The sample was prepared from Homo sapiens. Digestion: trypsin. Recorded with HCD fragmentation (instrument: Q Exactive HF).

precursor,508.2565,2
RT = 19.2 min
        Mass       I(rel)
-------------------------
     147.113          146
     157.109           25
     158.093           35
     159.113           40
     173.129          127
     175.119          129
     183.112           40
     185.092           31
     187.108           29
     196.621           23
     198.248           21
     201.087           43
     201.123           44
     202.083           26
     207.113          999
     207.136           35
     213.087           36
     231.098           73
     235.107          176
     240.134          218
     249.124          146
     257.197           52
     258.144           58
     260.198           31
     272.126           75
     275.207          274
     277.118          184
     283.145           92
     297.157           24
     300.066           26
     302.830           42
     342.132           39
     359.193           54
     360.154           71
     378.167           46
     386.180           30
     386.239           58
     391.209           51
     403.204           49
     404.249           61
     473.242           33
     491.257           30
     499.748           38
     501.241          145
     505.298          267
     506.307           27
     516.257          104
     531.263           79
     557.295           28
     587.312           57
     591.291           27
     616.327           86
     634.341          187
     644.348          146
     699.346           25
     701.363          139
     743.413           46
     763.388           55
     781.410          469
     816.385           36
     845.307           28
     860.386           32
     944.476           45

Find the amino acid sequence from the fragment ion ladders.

With a charge of 2+, the precursor at m/z 508.2565 amounts to 1014.498 Da as a neutral molecule.

The y series goes from the C-terminus, and its starting value is water plus a proton (19.018):
y1 147.113: +128.095 = K
y2 275.207: +128.094 = K
y3 404.249: +129.042 = E
y4 505.298: +101.049 = T
y5 634.341: +129.043 = E
y6 781.410: +147.069 = F
y7 944.476: +163.066 = Y
End of the y ladder to MH+: 71.03 = A

The matched peptide reads AYFETEKK and has a calculated mass of 1014.502 Da.

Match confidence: 0.99
Peak annotations: 147.113 y1, 207.113 a2, 213.087 internal ET-H2O, 231.098 internal ET, 235.107 b2, 240.134 internal EK-H2O, 249.124 internal FE-CO, 257.197 y2-H2O, 258.144 internal EK, 275.207 y2, 277.118 internal FE, 359.193 internal TEK, 360.154 internal FET-H2O, 378.167 internal FET, 386.239 y3-H2O, 391.209 y6 2+, 404.249 y3, 499.748 prec-NH3 2+, 505.298 y4, 616.327 y5-H2O, 634.341 y5, 781.410 y6, 944.476 y7